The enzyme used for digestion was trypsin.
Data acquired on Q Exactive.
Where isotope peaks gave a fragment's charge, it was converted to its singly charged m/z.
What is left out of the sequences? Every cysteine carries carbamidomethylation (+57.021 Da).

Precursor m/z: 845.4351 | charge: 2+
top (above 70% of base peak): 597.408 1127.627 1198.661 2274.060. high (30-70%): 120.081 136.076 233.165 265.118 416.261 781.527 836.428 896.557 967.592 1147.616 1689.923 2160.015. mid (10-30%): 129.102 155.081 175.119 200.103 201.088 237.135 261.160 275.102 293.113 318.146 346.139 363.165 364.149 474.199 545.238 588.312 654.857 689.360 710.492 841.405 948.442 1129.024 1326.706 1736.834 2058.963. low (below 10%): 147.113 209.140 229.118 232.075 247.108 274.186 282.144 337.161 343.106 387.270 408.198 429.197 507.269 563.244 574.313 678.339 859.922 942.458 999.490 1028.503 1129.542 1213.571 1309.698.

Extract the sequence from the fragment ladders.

The precursor ion (m/z 845.4351, charge 2+) has a neutral mass of 1688.856 Da.

Reading the y ions from the C-terminus, with water plus a proton (19.018) as the start:
y1 175.119: +156.101 = R
y2 274.186: +99.067 = V
y3 387.270: +113.084 = L/I
y5 597.408: +210.138 = a gap that may be L/I + P (this step gives no order)
y6 710.492: +113.084 = L/I
y7 781.527: +71.035 = A
y8 896.557: +115.030 = D
y9 967.592: +71.035 = A
y10 1127.627: +160.035 = C(+57.02)
y11 1198.661: +71.034 = A
y12 1326.706: +128.045 = Q
Final y -> MH+: 363.16 = a stretch of undetermined residues

b ions, from the N-terminus, starting at a proton (1.007):
b2 293.113: +292.106 = a gap that may be E + Y (this step gives no order)
b3 364.149: +71.036 = A
b5 563.244: +199.095 = a gap that may be A + Q (this step gives no order)

Partial sequence: <gap 292.106>AQACADAL<gap 210.138>LVR. Each L may be isoleucine.

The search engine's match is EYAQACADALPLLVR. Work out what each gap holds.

292.106 Da is EY, whose residues add up to 292.106.
210.138 Da is PL, whose residues add up to 210.137.
Peptide mass: 1688.856 Da (calculated).

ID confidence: 0.99
Fragment assignments: imm(Y) (136.076); y(1) (175.119); internal AQ (200.103); internal AC (232.075); a(2) (265.118); y(2) (274.186); b(2)-H2O (275.102); b(2) (293.113); b(3)-H2O (346.139); internal YAQ (363.165); b(3) (364.149); y(3) (387.270); b(4)-H2O (474.199); b(5)-H2O (545.238); b(5) (563.244); y(5) (597.408); y(12)-H2O^2 (654.857); y(6) (710.492); y(7) (781.527); precursor-H2O^2 (836.428); y(8) (896.557); y(9) (967.592); y(10) (1127.627); y(11) (1198.661); y(12)-NH3 (1309.698); y(12) (1326.706)